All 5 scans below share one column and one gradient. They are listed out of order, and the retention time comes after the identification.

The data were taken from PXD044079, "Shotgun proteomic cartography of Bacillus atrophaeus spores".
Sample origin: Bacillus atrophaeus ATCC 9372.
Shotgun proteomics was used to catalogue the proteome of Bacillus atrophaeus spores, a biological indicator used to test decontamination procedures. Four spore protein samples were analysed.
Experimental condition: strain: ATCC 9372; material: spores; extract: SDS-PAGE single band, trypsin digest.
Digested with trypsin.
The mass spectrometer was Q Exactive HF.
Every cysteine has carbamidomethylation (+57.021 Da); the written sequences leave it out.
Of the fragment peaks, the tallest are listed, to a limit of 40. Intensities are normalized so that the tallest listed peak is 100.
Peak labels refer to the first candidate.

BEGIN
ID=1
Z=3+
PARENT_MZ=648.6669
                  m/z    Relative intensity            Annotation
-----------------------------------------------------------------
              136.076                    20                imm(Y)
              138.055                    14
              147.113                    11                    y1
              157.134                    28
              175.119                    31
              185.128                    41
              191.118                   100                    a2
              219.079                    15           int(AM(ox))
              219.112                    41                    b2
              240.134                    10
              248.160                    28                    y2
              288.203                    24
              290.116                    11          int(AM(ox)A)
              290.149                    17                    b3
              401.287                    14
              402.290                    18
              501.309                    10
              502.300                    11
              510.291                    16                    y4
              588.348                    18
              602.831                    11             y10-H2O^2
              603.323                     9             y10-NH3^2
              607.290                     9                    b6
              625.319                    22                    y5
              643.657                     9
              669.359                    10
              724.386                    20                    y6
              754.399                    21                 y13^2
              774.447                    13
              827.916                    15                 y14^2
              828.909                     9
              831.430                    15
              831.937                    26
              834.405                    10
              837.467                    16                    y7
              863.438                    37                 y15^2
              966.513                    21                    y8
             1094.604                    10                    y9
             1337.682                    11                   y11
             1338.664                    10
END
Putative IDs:
  AFAM(ox)AVDQKEIVDYVTK (99%)
Retention time: 90.3 min

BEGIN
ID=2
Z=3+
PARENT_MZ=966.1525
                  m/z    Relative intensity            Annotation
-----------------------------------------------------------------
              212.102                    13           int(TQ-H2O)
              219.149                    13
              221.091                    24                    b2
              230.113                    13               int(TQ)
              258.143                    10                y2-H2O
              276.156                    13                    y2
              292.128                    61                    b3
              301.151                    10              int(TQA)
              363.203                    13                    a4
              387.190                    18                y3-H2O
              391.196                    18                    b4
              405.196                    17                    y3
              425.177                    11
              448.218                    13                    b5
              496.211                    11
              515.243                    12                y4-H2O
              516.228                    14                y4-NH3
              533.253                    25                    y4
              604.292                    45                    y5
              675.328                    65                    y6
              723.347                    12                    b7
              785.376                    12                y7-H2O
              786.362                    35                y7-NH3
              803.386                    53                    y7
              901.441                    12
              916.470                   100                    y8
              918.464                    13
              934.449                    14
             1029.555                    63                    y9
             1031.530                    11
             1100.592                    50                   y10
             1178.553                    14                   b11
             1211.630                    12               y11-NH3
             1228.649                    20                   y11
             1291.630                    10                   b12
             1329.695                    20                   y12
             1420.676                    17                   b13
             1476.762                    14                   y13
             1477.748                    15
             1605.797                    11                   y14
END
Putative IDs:
  GYAVGQFNLNNLEFTQAILQAAQEEK (99%)
Retention time: 120.1 min

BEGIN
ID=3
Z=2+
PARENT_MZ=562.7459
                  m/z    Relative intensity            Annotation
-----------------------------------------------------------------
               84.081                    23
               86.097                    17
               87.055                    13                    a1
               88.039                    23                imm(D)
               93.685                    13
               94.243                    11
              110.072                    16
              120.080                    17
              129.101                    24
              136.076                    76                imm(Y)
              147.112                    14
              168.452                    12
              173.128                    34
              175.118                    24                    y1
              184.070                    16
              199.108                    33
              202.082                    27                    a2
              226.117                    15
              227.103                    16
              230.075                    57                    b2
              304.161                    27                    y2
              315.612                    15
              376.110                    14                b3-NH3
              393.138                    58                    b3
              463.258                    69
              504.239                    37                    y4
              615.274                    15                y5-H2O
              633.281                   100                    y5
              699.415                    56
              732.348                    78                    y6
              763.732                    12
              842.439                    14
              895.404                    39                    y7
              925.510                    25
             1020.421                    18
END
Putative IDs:
  NDYVEAEER (99%)
Retention time: 34.9 min

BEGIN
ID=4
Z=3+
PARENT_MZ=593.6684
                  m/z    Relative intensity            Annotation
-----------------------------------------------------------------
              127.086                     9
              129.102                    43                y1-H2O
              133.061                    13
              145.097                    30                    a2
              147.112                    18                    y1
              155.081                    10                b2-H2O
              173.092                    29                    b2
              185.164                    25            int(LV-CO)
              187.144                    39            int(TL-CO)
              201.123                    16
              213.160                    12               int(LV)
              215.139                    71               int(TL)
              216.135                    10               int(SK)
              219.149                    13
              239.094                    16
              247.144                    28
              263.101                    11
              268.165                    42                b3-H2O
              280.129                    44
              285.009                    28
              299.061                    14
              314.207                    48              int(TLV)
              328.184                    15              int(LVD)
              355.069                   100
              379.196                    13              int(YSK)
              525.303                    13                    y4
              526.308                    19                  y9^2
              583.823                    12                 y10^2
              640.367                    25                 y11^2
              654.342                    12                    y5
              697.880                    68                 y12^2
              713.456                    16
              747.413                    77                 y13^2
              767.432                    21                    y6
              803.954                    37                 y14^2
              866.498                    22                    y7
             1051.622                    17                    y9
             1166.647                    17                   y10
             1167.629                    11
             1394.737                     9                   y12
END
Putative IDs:
  ATLVDIDGKVIEYSKK (99%)
Retention time: 71.1 min

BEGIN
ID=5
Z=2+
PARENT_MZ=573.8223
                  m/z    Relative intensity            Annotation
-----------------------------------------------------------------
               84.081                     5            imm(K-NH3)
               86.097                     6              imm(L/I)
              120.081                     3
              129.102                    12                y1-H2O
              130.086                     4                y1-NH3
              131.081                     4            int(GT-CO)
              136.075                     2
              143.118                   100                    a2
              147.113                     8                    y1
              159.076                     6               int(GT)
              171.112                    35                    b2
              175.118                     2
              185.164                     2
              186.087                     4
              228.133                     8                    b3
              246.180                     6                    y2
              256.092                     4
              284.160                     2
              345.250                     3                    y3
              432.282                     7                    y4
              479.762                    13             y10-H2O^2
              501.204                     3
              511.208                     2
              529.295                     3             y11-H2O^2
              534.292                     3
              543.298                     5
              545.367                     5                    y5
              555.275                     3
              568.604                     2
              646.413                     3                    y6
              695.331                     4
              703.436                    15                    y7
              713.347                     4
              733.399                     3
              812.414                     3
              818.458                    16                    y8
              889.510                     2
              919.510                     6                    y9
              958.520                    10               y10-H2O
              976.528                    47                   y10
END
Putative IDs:
  AVGTDGTLSVVK (99%)
Retention time: 58.5 min